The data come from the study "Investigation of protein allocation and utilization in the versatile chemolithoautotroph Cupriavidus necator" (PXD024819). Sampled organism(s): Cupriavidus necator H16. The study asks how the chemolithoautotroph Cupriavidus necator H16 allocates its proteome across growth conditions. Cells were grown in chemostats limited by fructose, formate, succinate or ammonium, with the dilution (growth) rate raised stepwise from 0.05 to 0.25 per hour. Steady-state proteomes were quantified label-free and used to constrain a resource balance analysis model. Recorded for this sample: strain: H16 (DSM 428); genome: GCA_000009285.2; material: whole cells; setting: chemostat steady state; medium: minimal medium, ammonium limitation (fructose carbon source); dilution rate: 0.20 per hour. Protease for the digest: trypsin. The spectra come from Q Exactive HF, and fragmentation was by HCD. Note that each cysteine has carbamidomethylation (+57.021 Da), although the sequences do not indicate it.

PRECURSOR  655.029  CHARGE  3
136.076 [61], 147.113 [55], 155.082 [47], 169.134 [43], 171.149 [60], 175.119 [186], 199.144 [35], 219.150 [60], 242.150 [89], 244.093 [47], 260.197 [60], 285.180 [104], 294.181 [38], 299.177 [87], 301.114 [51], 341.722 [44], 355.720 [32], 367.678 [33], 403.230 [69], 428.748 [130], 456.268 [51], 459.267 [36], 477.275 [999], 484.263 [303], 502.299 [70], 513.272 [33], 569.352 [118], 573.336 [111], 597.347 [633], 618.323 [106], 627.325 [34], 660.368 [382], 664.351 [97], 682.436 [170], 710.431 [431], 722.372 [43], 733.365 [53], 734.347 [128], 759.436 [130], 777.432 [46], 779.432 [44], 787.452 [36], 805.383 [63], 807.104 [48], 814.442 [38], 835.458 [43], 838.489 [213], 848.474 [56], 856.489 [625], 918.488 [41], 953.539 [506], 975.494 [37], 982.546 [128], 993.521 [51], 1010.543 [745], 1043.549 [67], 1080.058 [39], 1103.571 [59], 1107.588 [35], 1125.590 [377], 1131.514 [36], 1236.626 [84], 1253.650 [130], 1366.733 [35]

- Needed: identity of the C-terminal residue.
  Arginine [R].

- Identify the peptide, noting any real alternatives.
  {"GRGNVIIQN(deam)GPPVSAVLDR": "95%"}

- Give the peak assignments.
  y1: 175.119
y3: 403.230
y4: 502.299
y5: 573.336
y6: 660.368
y7: 759.436
y8: 856.489
y8^2+: 428.748
y9: 953.539
y9^2+: 477.275
y11: 1125.590
y12: 1253.650
y12^2+: 627.325
y13: 1366.733
b5: 484.263
b6: 597.347
b6^2+: 299.177
b7: 710.431
b7^2+: 355.720
b8: 838.489
b10: 1010.543
b11: 1107.588
y12-NH3: 1236.626
y12-H2O^2+: 618.323
a5: 456.268
a6: 569.352
a7: 682.436
a10: 982.546
int(GP): 155.082
int(IQ): 242.150
int(QN(deam)): 244.093
int(PPV): 294.181
int(QN(deam)G): 301.114

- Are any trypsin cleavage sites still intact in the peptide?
  Total missed: 1 (after R2).